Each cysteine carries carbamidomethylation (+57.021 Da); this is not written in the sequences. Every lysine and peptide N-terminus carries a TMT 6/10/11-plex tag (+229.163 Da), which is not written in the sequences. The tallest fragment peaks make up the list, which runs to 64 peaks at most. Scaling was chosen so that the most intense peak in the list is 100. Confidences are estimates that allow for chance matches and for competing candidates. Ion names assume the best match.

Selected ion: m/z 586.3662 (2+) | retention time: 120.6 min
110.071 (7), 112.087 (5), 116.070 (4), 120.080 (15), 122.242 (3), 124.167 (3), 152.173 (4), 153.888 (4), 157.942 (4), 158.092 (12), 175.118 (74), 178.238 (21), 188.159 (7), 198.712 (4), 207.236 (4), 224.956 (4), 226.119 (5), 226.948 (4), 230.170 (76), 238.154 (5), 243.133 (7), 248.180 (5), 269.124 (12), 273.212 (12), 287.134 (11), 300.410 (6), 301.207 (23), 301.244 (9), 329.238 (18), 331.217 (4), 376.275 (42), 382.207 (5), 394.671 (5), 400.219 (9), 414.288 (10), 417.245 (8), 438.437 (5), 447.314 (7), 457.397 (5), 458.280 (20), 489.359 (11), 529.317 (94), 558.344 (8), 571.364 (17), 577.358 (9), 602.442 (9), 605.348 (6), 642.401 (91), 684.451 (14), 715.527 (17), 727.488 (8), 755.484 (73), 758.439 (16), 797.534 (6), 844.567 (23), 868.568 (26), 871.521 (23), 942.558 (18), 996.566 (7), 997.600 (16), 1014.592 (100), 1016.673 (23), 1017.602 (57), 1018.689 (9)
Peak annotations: 112.09 -> imm R-NH3 | 158.09 -> y1-NH3 | 175.12 -> y1 | 230.17 -> intact tag | 243.13 -> int LE | 273.21 -> a1 | 287.13 -> y2-NH3 | 301.21 -> b1 | 400.22 -> y3-NH3 | 414.29 -> b2 | 417.25 -> y3 | 529.32 -> b3 | 577.36 -> precursor-H2O 2+ | 642.40 -> b4 | 727.49 -> a5 | 755.48 -> b5 | 758.44 -> y6 | 868.57 -> b6 | 871.52 -> y7
Putative peptide: ALDIILER
Confidence: near certain, 99%
PTMs: only the fixed ones
Mass error: +0.3 ppm
Share of listed intensity explained: 50%
Backbone bonds with an ion: 7 of 7
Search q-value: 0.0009
Precursor neutral mass: 1170.718 Da

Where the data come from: Source species: Felis catus. The study profiles metabolic reprogramming in the kidneys of domestic cats with spontaneous chronic kidney disease, comparing healthy controls, early-stage (IRIS 1/2) and late-stage (IRIS 3/4) CKD. Renal cortex and medulla proteomes were measured with TMT 6-plex multiplexing, with pooled reference channels in every set, alongside serum metabolomics and tissue RNA-seq. Sample details: material: kidney medulla. Protein digestion was performed with trypsin. Run on Orbitrap Fusion Lumos.